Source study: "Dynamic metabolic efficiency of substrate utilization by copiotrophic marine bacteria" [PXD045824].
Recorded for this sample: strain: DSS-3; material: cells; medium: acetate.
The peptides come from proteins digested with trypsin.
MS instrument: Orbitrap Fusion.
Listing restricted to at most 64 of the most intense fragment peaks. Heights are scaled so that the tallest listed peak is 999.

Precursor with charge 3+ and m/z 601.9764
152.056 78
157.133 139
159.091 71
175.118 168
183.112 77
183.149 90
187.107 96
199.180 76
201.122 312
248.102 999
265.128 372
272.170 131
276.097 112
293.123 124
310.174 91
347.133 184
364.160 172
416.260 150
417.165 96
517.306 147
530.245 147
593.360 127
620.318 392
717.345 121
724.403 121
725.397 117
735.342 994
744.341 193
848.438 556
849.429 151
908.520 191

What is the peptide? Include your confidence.
VDLSDVDVLLDCTGIAR
Estimated probability: 99%

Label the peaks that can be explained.
y7 at 735.342, y6 at 620.318, internal-LS at 201.122, b7 at 744.341, y1 at 175.118, y4 at 416.260, y5 at 517.306, b5 at 530.245, a2 at 187.107, b3-H2O at 310.174, internal-LS-H2O at 183.112

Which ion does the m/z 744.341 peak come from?
Identity of m/z 744.341: b7 - the first 7 residues (VDLSDVD), charge 1+.

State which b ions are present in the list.
b5 and b7.

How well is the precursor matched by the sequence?
Calc. m/z 601.9767, error -0.6 ppm.